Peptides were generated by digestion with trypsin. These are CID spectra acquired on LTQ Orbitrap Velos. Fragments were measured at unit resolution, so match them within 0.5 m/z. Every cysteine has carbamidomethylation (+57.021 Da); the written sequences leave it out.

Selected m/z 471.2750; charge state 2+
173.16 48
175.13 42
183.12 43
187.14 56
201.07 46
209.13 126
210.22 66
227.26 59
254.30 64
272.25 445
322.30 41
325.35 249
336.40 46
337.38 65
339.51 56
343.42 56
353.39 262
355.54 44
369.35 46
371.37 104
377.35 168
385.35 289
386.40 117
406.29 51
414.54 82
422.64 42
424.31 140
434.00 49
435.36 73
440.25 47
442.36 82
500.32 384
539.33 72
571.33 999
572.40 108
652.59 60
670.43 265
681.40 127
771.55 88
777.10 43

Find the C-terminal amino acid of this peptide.
Arginine, i.e. R.

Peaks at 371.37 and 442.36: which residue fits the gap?
The distance between the peaks is 70.99, which fits the residue mass of alanine (A), 71.04.

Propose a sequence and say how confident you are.
GLTVADIPR
Certainty: very strong

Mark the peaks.
175.13 is y1, 272.25 is y2 or b3, 353.39 is b4-H2O, 371.37 is b4, 377.35 is y7-H2O++, 385.35 is y3, 424.31 is b5-H2O, 442.36 is b5, 500.32 is y4, 539.33 is b6-H2O, 571.33 is y5, 572.40 is y5 M+1, 670.43 is y6 or b7, 771.55 is y7

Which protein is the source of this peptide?
1-acyl-sn-glycerol-3-phosphate acyltransferase (AGPAT2, A0A0B8RW41), residues 235 to 243.